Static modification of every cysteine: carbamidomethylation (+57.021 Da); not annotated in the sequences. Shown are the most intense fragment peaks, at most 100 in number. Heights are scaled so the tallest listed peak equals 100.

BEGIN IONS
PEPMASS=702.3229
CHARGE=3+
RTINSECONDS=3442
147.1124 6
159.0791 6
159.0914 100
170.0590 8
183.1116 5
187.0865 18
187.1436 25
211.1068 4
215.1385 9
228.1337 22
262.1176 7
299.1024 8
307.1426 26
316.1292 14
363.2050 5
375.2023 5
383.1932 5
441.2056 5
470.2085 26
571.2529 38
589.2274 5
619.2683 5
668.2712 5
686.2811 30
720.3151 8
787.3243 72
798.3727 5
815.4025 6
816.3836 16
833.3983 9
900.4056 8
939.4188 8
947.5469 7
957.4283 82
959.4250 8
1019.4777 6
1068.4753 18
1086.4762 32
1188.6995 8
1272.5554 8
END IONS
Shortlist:
#1 INFEDTLWEGLTDTYCK (99%)
Chemical formula: C94H137N21O32S
Theoretical neutral mass: 2103.9459 Da
Intensity explained: 87%
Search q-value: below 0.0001
Precursor neutral mass: 2103.947 Da
Residues the ladder does not order: I1-N2, E4-D5
Peak labels:
* 159.0914 = immonium W
* 957.4283 = y8
* 787.3243 = y6
* 571.2529 = y4
* 1086.4762 = y9
* 686.2811 = y5
* 307.1426 = y2
* 470.2085 = y3
* 187.1436 = internal TL-CO
* 228.1337 = b2
* 1068.4753 = y9-H2O
* 816.3836 = b7-NH3
* 316.1292 = internal WE
* 833.3983 = b7
* 215.1385 = internal TL
* 939.4188 = y15++
* 720.3151 = b6
* 900.4056 = y7
* 1272.5554 = y10
* 262.1176 = internal NF
* 815.4025 = b7-H2O
* 147.1124 = y1
* 1019.4777 = b8
* 375.2023 = b3
* 619.2683 = b5
* 668.2712 = y5-H2O
* 211.1068 = b2-NH3

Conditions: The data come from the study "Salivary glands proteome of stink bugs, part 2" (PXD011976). The origin of the sample is Nezara viridula. Proteolytic enzyme: trypsin. The measurements were made on Q Exactive Plus.